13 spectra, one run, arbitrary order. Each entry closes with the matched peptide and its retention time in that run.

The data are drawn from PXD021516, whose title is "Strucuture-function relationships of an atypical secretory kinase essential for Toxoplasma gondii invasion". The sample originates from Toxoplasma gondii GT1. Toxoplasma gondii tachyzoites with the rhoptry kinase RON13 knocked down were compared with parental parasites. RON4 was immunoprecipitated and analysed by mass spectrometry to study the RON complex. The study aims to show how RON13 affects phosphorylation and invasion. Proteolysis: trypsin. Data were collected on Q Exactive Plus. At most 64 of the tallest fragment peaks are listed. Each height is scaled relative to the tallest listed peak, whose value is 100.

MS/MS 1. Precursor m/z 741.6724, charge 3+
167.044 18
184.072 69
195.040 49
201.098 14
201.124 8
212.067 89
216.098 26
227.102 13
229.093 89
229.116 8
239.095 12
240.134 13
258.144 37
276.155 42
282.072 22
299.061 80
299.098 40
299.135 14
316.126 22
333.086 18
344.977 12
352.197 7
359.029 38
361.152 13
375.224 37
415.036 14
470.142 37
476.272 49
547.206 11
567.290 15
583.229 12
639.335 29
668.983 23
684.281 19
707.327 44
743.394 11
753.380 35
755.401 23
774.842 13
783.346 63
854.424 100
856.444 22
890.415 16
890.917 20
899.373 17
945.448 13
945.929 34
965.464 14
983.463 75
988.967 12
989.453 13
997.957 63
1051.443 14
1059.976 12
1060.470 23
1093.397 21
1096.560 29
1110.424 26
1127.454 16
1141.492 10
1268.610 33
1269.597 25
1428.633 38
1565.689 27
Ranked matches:
  NNSQTIHC[+57.0215]GDIETNYTVEK	0.99
Annotated peaks:
201.098 a2
201.124 TV internal
212.067 b2-NH3
216.098 SQ internal
229.093 b2
258.144 y2-H2O
276.155 y2
299.098 b3-NH3
316.126 b3
333.086 C[+57.0215]GD internal
352.197 TIH internal
375.224 y3
470.142 HC[+57.0215]GD internal
476.272 y4
639.335 y5
753.380 y6
774.842 y13-NH3²⁺
783.346 y13²⁺
854.424 y7
890.415 y15²⁺
890.917 y15²⁺+i
945.448 y16-H2O²⁺
945.929 y16-NH3²⁺
965.464 y8-H2O
983.463 y8
989.453 y17-NH3²⁺
997.957 y17²⁺
1096.560 y9
1110.424 b10-NH3
1127.454 b10
1268.610 y11
1428.633 y12
1565.689 y13
Eluted at 30.3 min

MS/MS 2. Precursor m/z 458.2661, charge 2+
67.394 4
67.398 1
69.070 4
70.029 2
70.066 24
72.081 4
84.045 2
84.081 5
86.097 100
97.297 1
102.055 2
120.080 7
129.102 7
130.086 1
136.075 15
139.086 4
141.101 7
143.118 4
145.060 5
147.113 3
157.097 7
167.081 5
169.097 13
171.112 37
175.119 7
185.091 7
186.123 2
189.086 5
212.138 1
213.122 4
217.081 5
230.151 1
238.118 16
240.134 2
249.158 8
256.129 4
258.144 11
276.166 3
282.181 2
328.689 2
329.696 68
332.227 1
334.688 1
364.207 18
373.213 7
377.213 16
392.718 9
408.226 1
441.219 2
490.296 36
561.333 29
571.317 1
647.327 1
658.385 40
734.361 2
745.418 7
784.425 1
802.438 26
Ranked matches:
  IGSPALTTR	0.99
Annotated peaks:
70.066 imm(P)
86.097 imm(L/I)
141.101 PA-CO internal
143.118 a2
145.060 GS internal
157.097 SP-CO internal
167.081 SP-H2O internal
169.097 PA internal
171.112 b2
175.119 y1
185.091 SP internal
230.151 a3
238.118 SPA-H2O internal
240.134 b3-H2O
256.129 SPA internal
258.144 b3
276.166 y2
282.181 PAL internal
329.696 y6²⁺
364.207 y7-H2O²⁺
373.213 y7²⁺
377.213 y3
392.718 y8-H2O²⁺
408.226 b5-H2O
490.296 y4
561.333 y5
658.385 y6
745.418 y7
784.425 y8-H2O
802.438 y8
Eluted at 25.3 min

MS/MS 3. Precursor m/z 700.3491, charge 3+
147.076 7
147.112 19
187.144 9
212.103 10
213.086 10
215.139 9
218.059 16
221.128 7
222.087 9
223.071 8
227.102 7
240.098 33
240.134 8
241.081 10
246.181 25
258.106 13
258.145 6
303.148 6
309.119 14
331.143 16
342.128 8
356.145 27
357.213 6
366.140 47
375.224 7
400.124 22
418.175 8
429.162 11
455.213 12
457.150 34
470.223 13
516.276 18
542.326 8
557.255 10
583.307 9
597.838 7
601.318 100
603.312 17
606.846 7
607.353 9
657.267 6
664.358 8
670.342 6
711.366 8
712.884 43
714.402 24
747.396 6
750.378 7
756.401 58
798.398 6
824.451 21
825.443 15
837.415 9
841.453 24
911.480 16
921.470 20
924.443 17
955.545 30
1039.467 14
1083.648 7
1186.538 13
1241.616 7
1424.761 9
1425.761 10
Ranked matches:
  EQC[+57.0215]GLSPDEKLQIPEEVK	0.99
Annotated peaks:
147.112 y1
213.086 PD internal
218.059 C[+57.0215]G internal
227.102 PE internal
240.098 b2-H2O
240.134 EK-H2O internal
241.081 b2-NH3
246.181 y2
258.106 b2
258.145 EK internal
331.143 C[+57.0215]GL internal
342.128 PDE internal
356.145 PEE internal
357.213 y3-H2O
375.224 y3
400.124 b3-H2O
418.175 C[+57.0215]GLS internal
429.162 SPDE internal
455.213 PEEV internal
457.150 b4-H2O
470.223 PDEK internal
542.326 y9²⁺
583.307 y5-H2O
597.838 y10-H2O²⁺
601.318 y5
606.846 y10²⁺
607.353 y10²⁺+i
657.267 b6-H2O
664.358 y11²⁺
711.366 PDEKLQ internal
712.884 y12²⁺
714.402 y6
747.396 y13-H2O²⁺
756.401 y13²⁺
824.451 y7-H2O
841.453 y15²⁺
921.470 y16²⁺
955.545 y8
1083.648 y9
1424.761 y12
1425.761 y12+i
Eluted at 38.6 min

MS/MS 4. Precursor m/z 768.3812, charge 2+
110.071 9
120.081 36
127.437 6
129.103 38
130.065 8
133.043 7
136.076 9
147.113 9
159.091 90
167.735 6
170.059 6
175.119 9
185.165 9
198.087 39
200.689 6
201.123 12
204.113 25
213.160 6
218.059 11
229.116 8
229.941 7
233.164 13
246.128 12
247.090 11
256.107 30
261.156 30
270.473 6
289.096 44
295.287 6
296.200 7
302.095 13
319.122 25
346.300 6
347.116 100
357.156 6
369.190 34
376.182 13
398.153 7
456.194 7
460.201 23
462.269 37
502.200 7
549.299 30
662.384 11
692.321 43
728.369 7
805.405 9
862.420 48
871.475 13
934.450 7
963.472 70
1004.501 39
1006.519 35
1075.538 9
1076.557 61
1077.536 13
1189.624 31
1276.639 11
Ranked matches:
  WC[+57.0215]ILTGISTQDGGK	0.99
Annotated peaks:
129.103 y1-H2O
133.043 imm(C(cam))
147.113 y1
159.091 imm(W)
201.123 IS internal
261.156 y3
319.122 a2
347.116 b2
376.182 y4
460.201 b3
692.321 y7
805.405 y8
862.420 y9
963.472 y10
1076.557 y11
Eluted at 45.6 min

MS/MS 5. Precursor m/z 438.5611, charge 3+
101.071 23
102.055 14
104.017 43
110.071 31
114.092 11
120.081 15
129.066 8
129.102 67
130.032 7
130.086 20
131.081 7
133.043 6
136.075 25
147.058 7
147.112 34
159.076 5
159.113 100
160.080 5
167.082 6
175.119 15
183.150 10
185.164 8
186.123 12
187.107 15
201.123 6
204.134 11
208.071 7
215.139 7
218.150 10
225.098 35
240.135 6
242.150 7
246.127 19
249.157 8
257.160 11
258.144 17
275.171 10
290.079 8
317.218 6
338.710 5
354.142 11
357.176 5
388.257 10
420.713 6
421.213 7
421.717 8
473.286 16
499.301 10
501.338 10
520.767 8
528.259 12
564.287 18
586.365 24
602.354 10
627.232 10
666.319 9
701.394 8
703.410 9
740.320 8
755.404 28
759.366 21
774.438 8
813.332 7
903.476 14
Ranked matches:
  SVSHEASDLLQK	0.99
Annotated peaks:
101.071 imm(Q)
102.055 imm(E)
110.071 imm(H)
129.102 y1-H2O
130.086 y1-NH3
147.112 y1
159.113 a2
187.107 b2
257.160 y2-H2O
258.144 y2-NH3
275.171 y2
354.142 SHE internal
388.257 y3
501.338 y4
520.767 y9²⁺
564.287 y10²⁺
774.438 y7
813.332 b8
903.476 y8
Eluted at 27.8 min

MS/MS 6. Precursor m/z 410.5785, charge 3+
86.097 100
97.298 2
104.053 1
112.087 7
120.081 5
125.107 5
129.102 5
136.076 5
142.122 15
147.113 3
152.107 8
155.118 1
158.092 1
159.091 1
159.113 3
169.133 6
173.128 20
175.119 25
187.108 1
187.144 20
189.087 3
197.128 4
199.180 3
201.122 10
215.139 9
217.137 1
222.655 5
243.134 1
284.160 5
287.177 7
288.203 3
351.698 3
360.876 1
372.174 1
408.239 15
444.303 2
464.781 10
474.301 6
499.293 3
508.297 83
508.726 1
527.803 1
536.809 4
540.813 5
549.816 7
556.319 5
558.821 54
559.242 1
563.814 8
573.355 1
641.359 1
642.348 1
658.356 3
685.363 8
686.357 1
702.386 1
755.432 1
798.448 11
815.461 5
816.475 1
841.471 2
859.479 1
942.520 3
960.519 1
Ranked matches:
  LTSILEELRR	0.99
Annotated peaks:
86.097 imm(L/I)
112.087 imm(R-NH3)
158.092 y1-NH3
173.128 SI-CO internal
175.119 y1
187.144 a2
189.087 TS internal
197.128 b2-H2O
201.122 SI internal
215.139 b2
222.655 y3²⁺
243.134 LE internal
284.160 b3-H2O
287.177 y4²⁺
351.698 y5²⁺
372.174 LEE internal
408.239 y6²⁺
444.303 y3
464.781 y7²⁺
499.293 y8-H2O²⁺
508.297 y8²⁺
549.816 y9-H2O²⁺
556.319 y4-NH3
558.821 y9²⁺
685.363 y5-NH3
702.386 y5
798.448 y6-NH3
Eluted at 42.0 min

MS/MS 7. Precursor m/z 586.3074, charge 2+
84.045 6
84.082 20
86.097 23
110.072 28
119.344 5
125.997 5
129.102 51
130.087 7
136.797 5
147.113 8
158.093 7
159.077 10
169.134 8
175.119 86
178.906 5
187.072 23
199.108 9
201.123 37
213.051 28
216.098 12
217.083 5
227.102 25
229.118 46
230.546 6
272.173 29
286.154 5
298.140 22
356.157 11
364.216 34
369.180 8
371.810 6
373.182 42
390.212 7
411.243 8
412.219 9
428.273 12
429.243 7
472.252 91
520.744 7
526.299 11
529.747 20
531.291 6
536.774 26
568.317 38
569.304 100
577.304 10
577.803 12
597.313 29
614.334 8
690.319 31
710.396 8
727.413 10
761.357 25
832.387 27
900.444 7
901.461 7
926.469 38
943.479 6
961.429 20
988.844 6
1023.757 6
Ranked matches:
  VESELGERPR	0.99
Annotated peaks:
84.045 imm(E-H2O)
86.097 imm(L/I)
158.093 y1-NH3
159.077 GE-CO internal
175.119 y1
187.072 GE internal
201.123 a2
217.083 ES internal
229.118 b2
272.173 y2
286.154 ER internal
298.140 b3-H2O
364.216 y6²⁺
411.243 y3-NH3
428.273 y3
472.252 y8²⁺
536.774 y9²⁺
577.304 precursor-H2O²⁺
577.803 precursor-NH3²⁺
597.313 y5-NH3
614.334 y5
710.396 y6-NH3
727.413 y6
900.444 b8
926.469 y8-NH3
Eluted at 19.3 min

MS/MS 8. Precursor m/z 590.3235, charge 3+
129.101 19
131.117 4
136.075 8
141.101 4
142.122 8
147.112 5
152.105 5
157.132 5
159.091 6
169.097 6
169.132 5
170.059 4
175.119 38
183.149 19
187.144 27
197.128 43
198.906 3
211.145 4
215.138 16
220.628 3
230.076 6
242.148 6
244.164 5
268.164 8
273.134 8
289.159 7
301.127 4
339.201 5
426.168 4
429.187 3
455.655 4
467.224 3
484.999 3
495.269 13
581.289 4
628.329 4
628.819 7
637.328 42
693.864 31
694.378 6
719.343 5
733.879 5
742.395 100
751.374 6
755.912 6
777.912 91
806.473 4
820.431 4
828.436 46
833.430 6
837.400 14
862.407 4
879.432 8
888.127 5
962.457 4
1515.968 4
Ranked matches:
  LTAPIQVLRDEETQR	0.99
Annotated peaks:
141.101 AP-CO internal
169.097 AP internal
175.119 y1
183.149 PI-CO internal
187.144 a2
197.128 b2-H2O
211.145 PI internal
215.138 b2
242.148 IQ internal
268.164 b3-H2O
339.201 PIQ internal
467.224 y7²⁺
495.269 y12³⁺
628.329 y10-H2O²⁺
628.819 y10-NH3²⁺
637.328 y10²⁺
693.864 y11²⁺
733.879 y12-NH3²⁺
742.395 y12²⁺
777.912 y13²⁺
828.436 y14²⁺
Eluted at 39.6 min

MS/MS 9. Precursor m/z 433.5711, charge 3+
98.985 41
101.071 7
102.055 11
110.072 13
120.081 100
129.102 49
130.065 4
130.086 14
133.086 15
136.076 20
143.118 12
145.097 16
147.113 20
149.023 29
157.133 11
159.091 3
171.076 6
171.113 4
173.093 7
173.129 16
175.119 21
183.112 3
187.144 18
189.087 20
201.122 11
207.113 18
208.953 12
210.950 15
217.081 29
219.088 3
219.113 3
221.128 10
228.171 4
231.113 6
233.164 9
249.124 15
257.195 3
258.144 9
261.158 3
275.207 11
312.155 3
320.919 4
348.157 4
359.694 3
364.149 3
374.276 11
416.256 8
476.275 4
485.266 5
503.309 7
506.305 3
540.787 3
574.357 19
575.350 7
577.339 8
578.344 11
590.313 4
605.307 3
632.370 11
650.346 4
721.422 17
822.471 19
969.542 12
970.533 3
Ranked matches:
  LSEFTFAEVKK	0.99
Annotated peaks:
102.055 imm(E)
120.081 imm(F)
129.102 y1-H2O
130.086 y1-NH3
147.113 y1
173.129 a2
183.112 b2-H2O
201.122 b2
257.195 y2-H2O
275.207 y2
312.155 b3-H2O
348.157 FAE internal
364.149 SEF internal
374.276 y3
485.266 y8²⁺
540.787 y9-H2O²⁺
574.357 y5
721.422 y6
822.471 y7
969.542 y8
Eluted at 37.1 min

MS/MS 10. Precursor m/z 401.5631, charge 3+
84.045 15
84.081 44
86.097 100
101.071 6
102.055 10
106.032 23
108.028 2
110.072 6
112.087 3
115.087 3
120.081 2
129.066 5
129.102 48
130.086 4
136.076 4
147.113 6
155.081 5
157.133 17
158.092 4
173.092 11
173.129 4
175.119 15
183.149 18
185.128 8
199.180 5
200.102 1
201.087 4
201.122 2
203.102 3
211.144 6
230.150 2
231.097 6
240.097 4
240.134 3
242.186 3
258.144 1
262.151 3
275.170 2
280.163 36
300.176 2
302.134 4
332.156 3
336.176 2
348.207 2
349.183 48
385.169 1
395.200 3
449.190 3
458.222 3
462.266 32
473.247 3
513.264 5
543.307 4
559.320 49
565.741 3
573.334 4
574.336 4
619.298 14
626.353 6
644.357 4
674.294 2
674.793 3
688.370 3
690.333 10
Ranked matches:
  IKTEATPLSSR	0.98
Annotated peaks:
84.045 imm(E-H2O)
84.081 imm(K-NH3)
86.097 imm(L/I)
102.055 imm(E)
112.087 imm(R-NH3)
155.081 AT-H2O internal
158.092 y1-NH3
173.092 AT internal
173.129 LS-CO internal
175.119 y1
183.149 PL-CO internal
201.087 EA internal
201.122 LS internal
203.102 TE-CO internal
211.144 PL internal
230.150 KT internal
231.097 TE internal
242.186 b2
262.151 y2
280.163 y5²⁺
302.134 TEA internal
332.156 y3-NH3
349.183 y3
462.266 y4
543.307 b5
559.320 y5
626.353 b6-H2O
644.357 b6
Eluted at 22.3 min

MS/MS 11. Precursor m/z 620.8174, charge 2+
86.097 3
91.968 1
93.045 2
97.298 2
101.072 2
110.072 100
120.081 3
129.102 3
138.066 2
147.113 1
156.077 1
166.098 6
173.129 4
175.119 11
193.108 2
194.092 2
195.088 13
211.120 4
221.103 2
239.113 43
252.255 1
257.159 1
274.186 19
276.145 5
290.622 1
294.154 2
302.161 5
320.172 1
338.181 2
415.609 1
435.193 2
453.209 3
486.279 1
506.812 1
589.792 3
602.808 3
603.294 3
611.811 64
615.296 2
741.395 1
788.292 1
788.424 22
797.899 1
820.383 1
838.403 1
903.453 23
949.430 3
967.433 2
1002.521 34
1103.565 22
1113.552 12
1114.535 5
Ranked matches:
  HTVDGTQVEVR	0.99
Annotated peaks:
101.072 imm(Q)
110.072 imm(H)
175.119 y1
211.120 a2
221.103 b2-H2O
239.113 b2
257.159 y2-NH3
274.186 y2
320.172 b3-H2O
338.181 b3
435.193 b4-H2O
453.209 b4
611.811 precursor-H2O²⁺
788.424 y7
820.383 b8-H2O
838.403 b8
903.453 y8
949.430 b9-H2O
967.433 b9
1002.521 y9
1103.565 y10
Eluted at 21.3 min

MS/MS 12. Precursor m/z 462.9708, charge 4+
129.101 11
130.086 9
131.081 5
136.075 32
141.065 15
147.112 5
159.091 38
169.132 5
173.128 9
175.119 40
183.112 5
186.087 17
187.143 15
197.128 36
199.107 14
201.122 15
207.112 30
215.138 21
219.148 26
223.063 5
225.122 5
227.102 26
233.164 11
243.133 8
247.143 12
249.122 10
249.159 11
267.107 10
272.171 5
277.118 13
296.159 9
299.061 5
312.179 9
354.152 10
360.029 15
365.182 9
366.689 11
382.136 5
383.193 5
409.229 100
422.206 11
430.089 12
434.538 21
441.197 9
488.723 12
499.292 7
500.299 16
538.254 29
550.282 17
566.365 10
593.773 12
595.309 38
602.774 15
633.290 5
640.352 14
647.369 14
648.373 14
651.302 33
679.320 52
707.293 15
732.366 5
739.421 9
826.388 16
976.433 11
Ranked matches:
  ELASFPEVDEHWPHR	0.99
Annotated peaks:
159.091 imm(W)
175.119 y1
199.107 y4³⁺
215.138 a2
225.122 b2-H2O
227.102 PE internal
243.133 b2
267.107 EH internal
296.159 b3-H2O
312.179 y2
366.689 y5²⁺
382.136 DEH internal
383.193 b4-H2O
409.229 y3
422.206 y6-H2O²⁺
434.538 y10³⁺
441.197 PEVD internal
488.723 y7²⁺
538.254 y8²⁺
593.773 y9-H2O²⁺
595.309 y4
602.774 y9²⁺
651.302 y10²⁺
707.293 PEVDEH internal
732.366 y5
976.433 y7
Eluted at 42.1 min

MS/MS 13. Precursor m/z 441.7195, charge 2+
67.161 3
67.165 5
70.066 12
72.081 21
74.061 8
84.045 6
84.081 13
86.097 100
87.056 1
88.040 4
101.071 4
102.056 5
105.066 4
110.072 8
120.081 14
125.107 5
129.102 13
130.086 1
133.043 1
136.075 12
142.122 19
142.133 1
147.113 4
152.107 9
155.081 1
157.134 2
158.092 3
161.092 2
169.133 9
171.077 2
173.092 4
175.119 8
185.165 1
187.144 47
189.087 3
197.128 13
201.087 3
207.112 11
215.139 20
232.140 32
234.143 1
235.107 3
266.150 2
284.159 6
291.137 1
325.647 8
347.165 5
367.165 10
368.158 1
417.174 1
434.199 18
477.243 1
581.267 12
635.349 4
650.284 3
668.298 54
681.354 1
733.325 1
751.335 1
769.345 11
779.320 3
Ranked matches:
  LTSFSDGR	0.99
Annotated peaks:
74.061 imm(T)
86.097 imm(L/I)
88.040 imm(D)
120.081 imm(F)
158.092 y1-NH3
161.092 TS-CO internal
171.077 TS-H2O internal
175.119 y1
187.144 a2
189.087 TS internal
197.128 b2-H2O
207.112 SF-CO internal
215.139 b2
232.140 y2
235.107 SF internal
284.159 b3-H2O
291.137 y5²⁺
325.647 y6-H2O²⁺
347.165 y3
417.174 y4-NH3
434.199 y4
581.267 y5
650.284 y6-H2O
668.298 y6
751.335 y7-H2O
769.345 y7
Eluted at 23.5 min